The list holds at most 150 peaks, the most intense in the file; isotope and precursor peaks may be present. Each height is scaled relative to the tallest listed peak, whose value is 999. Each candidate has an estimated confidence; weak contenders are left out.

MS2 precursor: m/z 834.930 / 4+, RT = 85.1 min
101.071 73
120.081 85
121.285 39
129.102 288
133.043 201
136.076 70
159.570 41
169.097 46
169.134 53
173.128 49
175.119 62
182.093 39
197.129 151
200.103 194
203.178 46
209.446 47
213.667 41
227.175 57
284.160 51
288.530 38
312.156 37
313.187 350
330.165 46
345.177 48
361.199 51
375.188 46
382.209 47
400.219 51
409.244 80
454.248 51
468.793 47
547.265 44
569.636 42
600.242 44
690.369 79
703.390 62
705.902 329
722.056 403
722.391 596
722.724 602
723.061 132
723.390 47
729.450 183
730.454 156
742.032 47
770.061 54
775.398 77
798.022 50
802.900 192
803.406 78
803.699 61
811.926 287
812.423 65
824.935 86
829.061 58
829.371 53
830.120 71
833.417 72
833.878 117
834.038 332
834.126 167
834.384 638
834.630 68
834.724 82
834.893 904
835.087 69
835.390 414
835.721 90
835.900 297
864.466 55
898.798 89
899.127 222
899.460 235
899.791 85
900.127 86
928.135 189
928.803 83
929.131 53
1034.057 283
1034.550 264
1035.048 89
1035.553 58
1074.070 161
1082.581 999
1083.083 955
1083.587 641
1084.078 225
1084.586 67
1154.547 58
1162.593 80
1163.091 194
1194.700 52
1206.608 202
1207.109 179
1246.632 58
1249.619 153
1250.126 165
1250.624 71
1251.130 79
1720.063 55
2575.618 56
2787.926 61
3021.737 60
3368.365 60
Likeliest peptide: QAILESPVSSC[+57.0215]PPELANHPDAQHKPGTILTK via the M+1 peak
P(correct): 90%
Next best: nothing close
Calculated monoisotopic mass: 3334.6980 Da; Bond coverage: 10 of 30; Protein match: Probable ATP-dependent RNA helicase DDX23 (DDX23, Q9BUQ8); Position in protein: 781-811; Precursor neutral mass: 3335.691 Da (M+1 peak); Stretches of unproven order: Q1-A2, L4-S6, P7-V8, P13-L15, A16-H18, P19-K24, P25-K31
Fragment assignments: 1082.581: y20²⁺ | 1083.083: y20²⁺ 13C | 1083.587: y20²⁺ 13C2 | 722.724: y20³⁺ 13C2 | 722.391: y20³⁺ 13C | 722.056: y20³⁺ | 313.187: b3 | 129.102: y1-H2O | 1034.057: y19²⁺ | 1034.550: y19²⁺ 13C | 899.460: y25³⁺ 13C2 | 899.127: y25³⁺ 13C | 133.043: immonium C(cam) | 1163.091: y21²⁺ 13C | 200.103: b2 | 729.450: y7 | 1250.126: y23²⁺ 13C | 1074.070: y20-NH3²⁺ | 730.454: y7 13C | 1249.619: y23²⁺ | 723.061: y20³⁺ 13C3 | 1035.048: y19²⁺ 13C2 | 898.798: y25³⁺ | 899.791: y25³⁺ 13C3 | 1162.593: y21²⁺ | 409.244: b4-NH3 | 1251.130: y23²⁺ 13C3 | 775.398: y21³⁺ | 101.071: a1 | 1250.624: y23²⁺ 13C2 | 703.390: y13²⁺ | 1154.547: b11-H2O | 1035.553: y19²⁺ 13C3 | 864.466: y16²⁺ | 284.160: int. SPV | 330.165: int. LES | 182.093: b2-H2O | 312.156: int. LES-H2O

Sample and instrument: Source species: Homo sapiens. Sample conditions: strain: K562; material: nuclear fraction; extract: total protein; method: nanoLC-MS/MS Q Exactive Plus, data-dependent. The protease used was trypsin. Fragmentation used: HCD.